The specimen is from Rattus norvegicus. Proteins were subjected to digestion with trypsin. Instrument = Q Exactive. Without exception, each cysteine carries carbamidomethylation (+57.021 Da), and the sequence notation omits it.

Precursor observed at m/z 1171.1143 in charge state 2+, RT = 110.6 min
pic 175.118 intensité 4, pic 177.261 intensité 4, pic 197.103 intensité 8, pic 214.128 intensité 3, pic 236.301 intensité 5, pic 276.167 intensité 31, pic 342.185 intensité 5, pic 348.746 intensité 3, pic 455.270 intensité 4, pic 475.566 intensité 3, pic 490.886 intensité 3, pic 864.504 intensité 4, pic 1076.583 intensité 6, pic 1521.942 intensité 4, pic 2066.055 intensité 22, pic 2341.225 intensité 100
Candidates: {"GRPVPMLIPDELAPTYSLDTR": "fairly high, 90%"}
Formula: C104H169N27O32S
Intensity explained: 40%
Bond coverage: 5 of 20
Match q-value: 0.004
Species: Rattus norvegicus
Measured neutral mass: 2340.214 Da
Matched peaks: 175.118 y1, 276.167 y2, 214.128 b2, 864.504 b8, 1076.583 b10, 2066.055 b19, 197.103 b2-NH3, 342.185 PML internal